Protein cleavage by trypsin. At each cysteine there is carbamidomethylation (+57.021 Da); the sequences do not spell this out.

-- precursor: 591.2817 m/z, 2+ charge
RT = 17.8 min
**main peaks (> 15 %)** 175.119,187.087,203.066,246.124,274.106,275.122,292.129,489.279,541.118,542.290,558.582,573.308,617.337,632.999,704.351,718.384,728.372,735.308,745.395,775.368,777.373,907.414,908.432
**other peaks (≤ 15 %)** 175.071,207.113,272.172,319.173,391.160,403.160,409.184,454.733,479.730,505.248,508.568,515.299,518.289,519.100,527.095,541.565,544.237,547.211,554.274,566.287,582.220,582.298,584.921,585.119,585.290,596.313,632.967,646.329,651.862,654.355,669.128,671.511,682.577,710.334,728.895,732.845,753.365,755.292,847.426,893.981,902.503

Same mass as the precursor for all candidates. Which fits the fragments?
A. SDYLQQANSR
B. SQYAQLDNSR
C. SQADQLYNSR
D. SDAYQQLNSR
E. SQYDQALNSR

Answer: D
How many b and y ions match? 2 for A, 1 for B, 1 for C, 7 for D and 2 for E.

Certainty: 99%
Ion assignments: 745.395 (y6), 274.106 (b3), 617.337 (y5), 728.372 (y6-NH3), 203.066 (b2), 489.279 (y4), 175.119 (y1), 454.733 (y7++), 175.071 (a2), 547.211 (b5-H2O)